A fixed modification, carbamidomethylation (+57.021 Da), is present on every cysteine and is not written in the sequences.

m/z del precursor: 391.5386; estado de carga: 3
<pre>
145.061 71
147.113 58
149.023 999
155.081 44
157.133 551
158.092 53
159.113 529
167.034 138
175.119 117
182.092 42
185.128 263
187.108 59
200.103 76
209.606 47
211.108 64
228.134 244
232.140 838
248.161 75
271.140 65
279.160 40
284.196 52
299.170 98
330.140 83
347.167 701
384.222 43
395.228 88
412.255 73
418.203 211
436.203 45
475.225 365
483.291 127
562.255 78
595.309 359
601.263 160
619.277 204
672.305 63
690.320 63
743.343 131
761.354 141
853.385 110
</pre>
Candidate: ALVQAAGSGAN[Deamidated]GR - 99%
Elemental formula: C47H81N17O18
Precursor mass error: -0.5 ppm
Matched intensity: 66%
Cleavages seen: 11 of 12
Source protein: Histone 24 (his-24, P10771)
Location: 96-108
Measured neutral mass: 1171.594 Da
Order not shown by the fragments: A1-L2
Ions assigned:
<pre>
145.061 71 int(GS)
147.113 58 ?
149.023 999 ?
155.081 44 ?
157.133 551 a2
158.092 53 y1-NH3
159.113 529 ?
167.034 138 ?
175.119 117 y1
182.092 42 ?
185.128 263 b2
187.108 59 ?
200.103 76 int(QA)
209.606 47 y4^2+
211.108 64 ?
228.134 244 int(VQ)
232.140 838 y2
248.161 75 ?
271.140 65 int(QAA)
279.160 40 ?
284.196 52 b3
299.170 98 int(VQA)
330.140 83 y3-NH3
347.167 701 y3
384.222 43 ?
395.228 88 b4-NH3
412.255 73 b4
418.203 211 y4
436.203 45 y10-H2O^2+
475.225 365 y5
483.291 127 b5
562.255 78 y6
595.309 359 ?
601.263 160 y7-H2O
619.277 204 y7
672.305 63 y8-H2O
690.320 63 y8
743.343 131 y9-H2O
761.354 141 y9
853.385 110 ?
</pre>

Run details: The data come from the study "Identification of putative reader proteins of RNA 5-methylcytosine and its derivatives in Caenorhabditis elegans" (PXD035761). Sample from Caenorhabditis elegans. Sample details: material: whole worm lysate, RNA bait pulldown; time: gravid adult; medium: NGM plates with E. coli HB101. Digestion enzyme: trypsin. Data acquired on Q Exactive. Charge deconvolution was applied to those fragments whose charge was readable.